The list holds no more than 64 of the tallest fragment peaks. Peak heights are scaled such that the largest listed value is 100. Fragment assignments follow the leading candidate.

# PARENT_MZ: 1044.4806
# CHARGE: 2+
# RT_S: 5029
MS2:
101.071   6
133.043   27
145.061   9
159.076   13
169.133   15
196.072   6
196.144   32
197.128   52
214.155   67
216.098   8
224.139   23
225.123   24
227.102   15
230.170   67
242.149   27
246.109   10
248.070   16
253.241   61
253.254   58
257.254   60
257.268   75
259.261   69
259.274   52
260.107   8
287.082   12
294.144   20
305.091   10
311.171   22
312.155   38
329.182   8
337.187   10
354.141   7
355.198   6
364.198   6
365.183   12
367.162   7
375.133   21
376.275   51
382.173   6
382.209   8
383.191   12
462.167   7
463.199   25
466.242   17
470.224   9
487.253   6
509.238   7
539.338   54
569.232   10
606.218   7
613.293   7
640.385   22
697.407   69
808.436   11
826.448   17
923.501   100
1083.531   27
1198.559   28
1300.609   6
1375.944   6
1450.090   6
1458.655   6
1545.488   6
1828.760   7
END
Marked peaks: 101.07 = a1+, 133.04 = imm(C(cam)), 145.06 = internal-SG, 159.08 = internal-SA, 214.16 = a2+, 216.10 = internal-ASG, 224.14 = b2-H2O+, 225.12 = b2-NH3+, 227.10 = internal-PE, 230.17 = whole tag, 242.15 = b2+, 246.11 = internal-SAS, 248.07 = internal-SC[+57.0215], 260.11 = internal-C[+57.0215]V, 287.08 = internal-GSC[+57.0215]-H2O, 305.09 = internal-GSC[+57.0215], 311.17 = b3-H2O+, 312.16 = b3-NH3+, 329.18 = b3+, 375.13 = internal-C[+57.0215]VD, 376.28 = y1+, 382.21 = b4-H2O+, 383.19 = b4-NH3+, 462.17 = internal-SC[+57.0215]VD, 470.22 = b5-NH3+, 487.25 = b5+, 539.34 = y2+, 613.29 = b7-H2O+, 640.39 = y3+, 697.41 = y4+, 808.44 = y5-H2O+, 826.45 = y5+, 923.50 = y6+, 1083.53 = y7+, 1198.56 = y8+
Assignment: QLSASGSC[+57.0215]VDC[+57.0215]PEGTYK[+229.1629]
Match probability: 99%
Chemical formula: C83[13C]4H139N22[15N]O32S2; Calculated monoisotopic mass: 2086.9502 Da; Precursor mass error: -1.7 ppm; Share of listed intensity explained: 57%; Bonds covered: 11 of 16; Measured neutral mass: 2086.947 Da; Order not fixed by the main ion series: Q1-L2, A4-S5, G6-V9

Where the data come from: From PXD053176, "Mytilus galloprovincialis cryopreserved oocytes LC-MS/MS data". Material from Mytilus galloprovincialis was analysed. Experimental condition: material: oocytes; multiplexed conditions: seawater control, DMSO 1.5 M, ethylene glycol 1.5 M, each cryoprotectant with flash freezing or monitored slow freezing; fraction: 1. The enzyme used for digestion was trypsin. MS instrument: LTQ Orbitrap Elite.